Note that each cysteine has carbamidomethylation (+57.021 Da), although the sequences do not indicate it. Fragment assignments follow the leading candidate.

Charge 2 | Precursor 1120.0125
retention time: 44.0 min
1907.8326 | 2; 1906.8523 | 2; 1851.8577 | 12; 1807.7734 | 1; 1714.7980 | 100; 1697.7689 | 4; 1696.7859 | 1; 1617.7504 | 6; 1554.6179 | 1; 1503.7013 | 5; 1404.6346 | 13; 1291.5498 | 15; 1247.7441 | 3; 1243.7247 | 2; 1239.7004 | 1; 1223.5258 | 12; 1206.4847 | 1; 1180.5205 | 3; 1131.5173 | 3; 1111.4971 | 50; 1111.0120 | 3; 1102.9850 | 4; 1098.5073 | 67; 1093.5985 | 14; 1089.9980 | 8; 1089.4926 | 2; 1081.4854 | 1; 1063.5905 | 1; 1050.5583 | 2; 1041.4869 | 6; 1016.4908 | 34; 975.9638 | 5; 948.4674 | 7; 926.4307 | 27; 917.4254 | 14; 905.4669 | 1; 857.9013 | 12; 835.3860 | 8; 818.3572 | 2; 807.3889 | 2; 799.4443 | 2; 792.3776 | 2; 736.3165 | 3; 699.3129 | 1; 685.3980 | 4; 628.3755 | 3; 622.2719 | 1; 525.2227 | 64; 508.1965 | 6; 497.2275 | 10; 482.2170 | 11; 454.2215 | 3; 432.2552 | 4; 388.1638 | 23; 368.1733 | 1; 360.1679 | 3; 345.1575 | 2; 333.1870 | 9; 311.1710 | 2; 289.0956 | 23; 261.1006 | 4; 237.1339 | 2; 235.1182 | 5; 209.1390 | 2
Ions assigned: 333.1870 (y3 +GTR); 432.2552 (y4 +V); 628.3755 (y6 +PV); 685.3980 (y7 +G); 799.4443 (y8 +N); 1016.4908 (y10 +GC); 1131.5173 (y11 +D); 1291.5498 (y12 +C); 1404.6346 (y13 +I); 1503.7013 (y14 +V); 1617.7504 (y15 +N); 1714.7980 (y16 +P); 857.9013 (y16²⁺); 1851.8577 (y17 +H); 926.4307 (y17²⁺); 975.9638 (y18²⁺ +V); 1041.4869 (y19²⁺ +M); 289.0956 (b2 +[+43.0058]-NM); 388.1638 (b3 +V); 525.2227 (b4 +H); 622.2719 (b5 +P); 736.3165 (b6 +N); 835.3860 (b7 +V); 948.4674 (b8 +I); 1223.5258 (b10 +CD); 1554.6179 (b13 +GCN); 1807.7734 (b16 +GPV); 1696.7859 (y16-H2O); 1697.7689 (y16-NH3); 917.4254 (y17-H2O²⁺); 508.1965 (b4-NH3); 818.3572 (b7-NH3); 261.1006 (a2); 360.1679 (a3); 497.2275 (a4); 807.3889 (a7); 1111.0120 (precursor-H2O²⁺); 1111.4971 (precursor-NH3²⁺); 209.1390 (VH-CO internal); 235.1182 (HP internal); 237.1339 (VH internal); 311.1710 (PNV internal); 368.1733 (MVH internal); 699.3129 (PNVICD internal)
Candidate: [+43.0058]-NMVHPNVICDGCNGPVVGTR
Estimated confidence: 0.99
Formula: C90H147N31O30S3
Monoisotopic mass: 2238.0092 Da
Mass error: +0.5 ppm
Share of listed intensity explained: 79%
Backbone bonds with an ion: 15 of 19
Protein's organism: Homo sapiens
Neutral mass: 2238.010 Da
Residues the ladder does not order: G11-C12, P15-V16, G18-R20

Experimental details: Sample organism: Homo sapiens. Experimental condition: strain: BT-474; material: cultured breast cancer cells; extract: full proteome, hydrophilic strong anion exchange fractionation; fraction: 4. Enzyme: trypsin. The data were collected using HCD fragmentation.